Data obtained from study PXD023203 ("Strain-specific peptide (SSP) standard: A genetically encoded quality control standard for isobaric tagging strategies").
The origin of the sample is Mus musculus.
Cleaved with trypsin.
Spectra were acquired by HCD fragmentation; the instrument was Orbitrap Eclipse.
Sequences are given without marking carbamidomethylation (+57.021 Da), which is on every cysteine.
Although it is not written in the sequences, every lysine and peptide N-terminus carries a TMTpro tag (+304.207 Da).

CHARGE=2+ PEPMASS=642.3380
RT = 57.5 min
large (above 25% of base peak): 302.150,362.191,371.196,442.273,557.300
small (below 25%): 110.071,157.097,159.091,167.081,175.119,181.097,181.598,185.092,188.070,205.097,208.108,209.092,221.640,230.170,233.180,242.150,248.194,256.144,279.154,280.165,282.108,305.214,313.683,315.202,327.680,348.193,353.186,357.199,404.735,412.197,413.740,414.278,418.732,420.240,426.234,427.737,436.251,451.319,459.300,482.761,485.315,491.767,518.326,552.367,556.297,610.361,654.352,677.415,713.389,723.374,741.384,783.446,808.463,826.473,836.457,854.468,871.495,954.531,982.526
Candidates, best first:
1) HDPSLQPW	99%
Modified residues: only the fixed ones
Precursor mass error: -1.3 ppm
Matched intensity: 76%
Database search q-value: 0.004
Protein match: Carbonic anhydrase 3 (Ca3, P16015)
Protein's organism: Mus musculus
Observed mass: 1282.661 Da
Termini: one end was not made by the enzyme
Explained peaks:
110.07 imm H
157.10 int(PS-CO)
159.09 imm W
167.08 int(PS-H2O)
185.09 int(PS)
205.10 y1+
242.15 int(LQ)
302.15 y2+
305.21 tag ion
362.19 b4-H2O++
371.20 b4++
412.20 y3-H2O+
414.28 a1+
418.73 b5-H2O++
426.23 int(PSLQ)
427.74 b5++
442.27 b1+
482.76 b6-H2O++
491.77 b6++
557.30 b2+
654.35 b3+
713.39 a4+
723.37 b4-H2O+
741.38 b4+
826.47 a5+
836.46 b5-H2O+
854.47 b5+
954.53 a6+
982.53 b6+